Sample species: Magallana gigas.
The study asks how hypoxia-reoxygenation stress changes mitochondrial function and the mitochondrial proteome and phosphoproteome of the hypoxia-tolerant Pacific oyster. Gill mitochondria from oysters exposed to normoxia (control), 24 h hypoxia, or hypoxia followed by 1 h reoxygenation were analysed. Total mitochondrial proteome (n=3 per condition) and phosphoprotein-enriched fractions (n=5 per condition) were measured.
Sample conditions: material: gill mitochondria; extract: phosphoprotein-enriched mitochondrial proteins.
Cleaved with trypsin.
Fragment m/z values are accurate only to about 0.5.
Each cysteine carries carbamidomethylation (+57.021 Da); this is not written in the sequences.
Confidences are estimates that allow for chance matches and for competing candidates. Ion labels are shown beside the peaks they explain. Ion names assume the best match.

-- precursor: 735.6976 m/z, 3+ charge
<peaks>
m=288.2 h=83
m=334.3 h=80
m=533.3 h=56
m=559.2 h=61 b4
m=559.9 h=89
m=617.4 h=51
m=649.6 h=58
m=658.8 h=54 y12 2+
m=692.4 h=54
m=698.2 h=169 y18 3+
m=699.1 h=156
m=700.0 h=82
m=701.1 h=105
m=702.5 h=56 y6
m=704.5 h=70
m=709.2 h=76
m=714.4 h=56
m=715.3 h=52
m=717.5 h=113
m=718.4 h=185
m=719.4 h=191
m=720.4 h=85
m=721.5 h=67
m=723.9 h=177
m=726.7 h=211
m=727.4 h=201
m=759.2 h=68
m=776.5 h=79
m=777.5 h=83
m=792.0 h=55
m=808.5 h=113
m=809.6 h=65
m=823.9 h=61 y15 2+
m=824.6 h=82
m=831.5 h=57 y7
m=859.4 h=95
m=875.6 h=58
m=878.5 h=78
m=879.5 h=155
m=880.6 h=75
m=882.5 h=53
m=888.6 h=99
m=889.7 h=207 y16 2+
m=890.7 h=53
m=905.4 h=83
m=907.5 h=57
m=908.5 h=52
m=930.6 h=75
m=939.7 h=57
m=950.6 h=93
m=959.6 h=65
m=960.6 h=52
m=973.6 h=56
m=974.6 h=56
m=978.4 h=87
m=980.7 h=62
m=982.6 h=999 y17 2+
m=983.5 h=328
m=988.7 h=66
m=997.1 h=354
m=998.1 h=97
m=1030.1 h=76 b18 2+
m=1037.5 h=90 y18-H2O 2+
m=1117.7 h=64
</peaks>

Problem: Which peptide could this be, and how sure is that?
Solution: IKWMESNADAEVEDLKAQK
Estimated probability: 99%

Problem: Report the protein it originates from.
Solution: Endoplasmic reticulum chaperone BIP (GRP78, Q75W49), residues 607 to 625; number of other genes with the same peptide: 3.

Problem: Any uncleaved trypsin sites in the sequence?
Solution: Missed after K2 and K16; count 2.

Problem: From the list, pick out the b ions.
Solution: b4 and b18.

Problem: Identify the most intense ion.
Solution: At m/z 982.6: y17 2+, corresponding to the last 17 residues (WMESNADAEVEDLKAQK), charge 2+.